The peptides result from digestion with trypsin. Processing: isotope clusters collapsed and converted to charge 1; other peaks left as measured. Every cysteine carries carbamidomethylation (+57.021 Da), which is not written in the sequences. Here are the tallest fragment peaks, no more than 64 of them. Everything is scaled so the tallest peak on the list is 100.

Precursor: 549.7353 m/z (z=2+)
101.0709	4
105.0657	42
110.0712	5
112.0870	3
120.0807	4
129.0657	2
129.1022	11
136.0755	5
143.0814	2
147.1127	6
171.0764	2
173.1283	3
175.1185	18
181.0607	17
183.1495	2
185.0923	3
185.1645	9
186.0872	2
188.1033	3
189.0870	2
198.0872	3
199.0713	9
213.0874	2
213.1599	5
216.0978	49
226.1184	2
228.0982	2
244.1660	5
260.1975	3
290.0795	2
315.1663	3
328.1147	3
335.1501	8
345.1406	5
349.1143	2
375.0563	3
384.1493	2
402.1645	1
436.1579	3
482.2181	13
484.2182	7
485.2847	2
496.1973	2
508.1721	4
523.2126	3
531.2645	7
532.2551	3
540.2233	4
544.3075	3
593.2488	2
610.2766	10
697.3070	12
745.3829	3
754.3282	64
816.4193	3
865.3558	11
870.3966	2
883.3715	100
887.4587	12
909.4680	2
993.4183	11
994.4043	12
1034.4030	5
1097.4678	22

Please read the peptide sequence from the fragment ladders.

With a charge of 2+, the precursor at m/z 549.7353 amounts to 1097.456 Da as a neutral molecule.

y ladder (C-terminus first), start = water + proton (19.018):
y1 175.1185: +156.1007 = R
y2 335.1501: +160.0316 = C(+57.02)
y3 482.2181: +147.0680 = F
y4 610.2766: +128.0585 = Q
y5 697.3070: +87.0304 = S
y6 754.3282: +57.0212 = G
y7 883.3715: +129.0433 = E
MH+ minus the last y ion: 215.09 = a gap that fits N + T, or Q + S (order open)

b ions: N-terminus first, starting mass one proton (1.007):
b2 216.0978: +215.0905 = a gap that fits N + T, or Q + S (order open)
b3 345.1406: +129.0428 = E
b4 402.1645: +57.0239 = G

Together the steps give <gap 215.0905>EGSQFCR, with each open stretch written as its mass.

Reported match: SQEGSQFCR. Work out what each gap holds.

Gap 215.0905 -> SQ (215.091)
The whole peptide comes to 1097.456 Da, against 1097.456 measured.

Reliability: confident
Peak labels:
ion	m/z
y7	883.3715
y6	754.3282
b2	216.0978
y1	175.1185
y3	482.2181
y5	697.3070
y8-NH3	994.4043
y8-H2O	993.4183
y7-H2O	865.3558
y4	610.2766
b2-NH3	199.0713
y2	335.1501
b3	345.1406
Imm-F	120.0807
Imm-Q	101.0709
b3-NH3	328.1147
b2-H2O	198.0872
a2	188.1033
Imm-R-NH3	112.0870
y4-NH3	593.2488
b4-H2O	384.1493
b4	402.1645